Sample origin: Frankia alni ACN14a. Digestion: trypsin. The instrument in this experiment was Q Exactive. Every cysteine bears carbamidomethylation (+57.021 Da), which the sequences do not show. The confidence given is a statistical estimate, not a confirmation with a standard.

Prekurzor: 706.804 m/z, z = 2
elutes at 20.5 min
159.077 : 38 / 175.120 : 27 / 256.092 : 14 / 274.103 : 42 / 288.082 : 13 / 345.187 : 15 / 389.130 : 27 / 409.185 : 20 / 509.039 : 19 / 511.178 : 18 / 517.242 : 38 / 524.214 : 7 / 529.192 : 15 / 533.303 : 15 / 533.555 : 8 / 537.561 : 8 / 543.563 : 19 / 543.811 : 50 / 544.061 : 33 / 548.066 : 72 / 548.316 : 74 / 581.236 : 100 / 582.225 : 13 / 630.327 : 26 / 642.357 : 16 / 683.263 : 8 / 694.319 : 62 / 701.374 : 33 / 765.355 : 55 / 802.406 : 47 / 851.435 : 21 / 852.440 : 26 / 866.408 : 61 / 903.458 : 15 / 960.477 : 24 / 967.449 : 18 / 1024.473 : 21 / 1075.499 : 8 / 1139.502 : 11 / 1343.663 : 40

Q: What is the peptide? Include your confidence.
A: TGDDGTTALGDM(ox)SR (confidence 0.99)

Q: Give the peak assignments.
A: 175.120 y1, 409.185 y3, 524.214 y4, 581.236 y5, 694.319 y6, 765.355 y7, 866.408 y8, 967.449 y9, 1024.473 y10, 1139.502 y11, 159.077 b2, 274.103 b3, 389.130 b4, 345.187 y3-CH4SO, 802.406 y8-CH4SO, 903.458 y9-CH4SO, 960.477 y10-CH4SO, 1075.499 y11-CH4SO, 256.092 b3-H2O, 529.192 b6-H2O, 288.082 int. GDD

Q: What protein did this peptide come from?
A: Corrinoid adenosyltransferase (FRAAL5927, Q0RDB8), residues 12 to 25.